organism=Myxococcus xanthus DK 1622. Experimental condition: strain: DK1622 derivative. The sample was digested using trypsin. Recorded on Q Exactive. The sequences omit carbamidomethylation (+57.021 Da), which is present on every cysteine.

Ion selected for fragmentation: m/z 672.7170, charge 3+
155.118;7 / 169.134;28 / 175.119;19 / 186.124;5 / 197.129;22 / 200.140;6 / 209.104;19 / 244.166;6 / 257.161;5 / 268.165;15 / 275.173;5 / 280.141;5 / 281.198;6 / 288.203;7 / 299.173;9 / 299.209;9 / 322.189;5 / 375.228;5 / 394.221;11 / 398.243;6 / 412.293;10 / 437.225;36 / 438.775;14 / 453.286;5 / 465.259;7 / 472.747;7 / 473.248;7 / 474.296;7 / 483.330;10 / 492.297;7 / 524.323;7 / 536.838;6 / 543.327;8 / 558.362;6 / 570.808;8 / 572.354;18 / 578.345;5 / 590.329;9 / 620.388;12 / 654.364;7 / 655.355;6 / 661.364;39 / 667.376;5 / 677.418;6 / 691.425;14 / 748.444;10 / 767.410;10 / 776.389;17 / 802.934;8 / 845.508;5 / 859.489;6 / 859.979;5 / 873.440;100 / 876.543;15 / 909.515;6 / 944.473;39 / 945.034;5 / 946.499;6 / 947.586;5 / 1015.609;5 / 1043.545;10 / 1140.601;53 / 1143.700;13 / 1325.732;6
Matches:
  KAVLAHAGKPVAPDANSTLR - confident
Modifications: none; Chemical formula: C88H150N28O26; Theoretical neutral mass: 2015.1276 Da; Mass error: +0.8 ppm; Matched intensity: 81%; Cleavages seen: 16 of 19; Protein match: Dipeptidyl-peptidase (MXAN_2498, Q1D9F6); Protein positions: 555-574
Assignments:
873.440 y8
1140.601 y11
944.473 y9
661.364 y6
437.225 y8++
169.134 int. PV-CO
197.129 int. PV
209.104 int. AH
175.119 y1
572.354 b12++
776.389 y7
268.165 int. PVA
876.543 b9
691.425 b7
438.775 b9++
1143.700 b12
620.388 b6
394.221 int. HAGK
767.410 y15++
748.444 b8
412.293 b4
483.330 b5
1043.545 y10
299.209 b3
590.329 y5
802.934 y16++
570.808 y11++
473.248 y9++ isotope
472.747 y9++
288.203 y2
654.364 y13-H2O++
536.838 b11++
281.198 b3-H2O
200.140 b2
1325.732 y13
186.124 y3-H2O++
257.161 int. AGK
322.189 int. LAH
280.141 int. AHA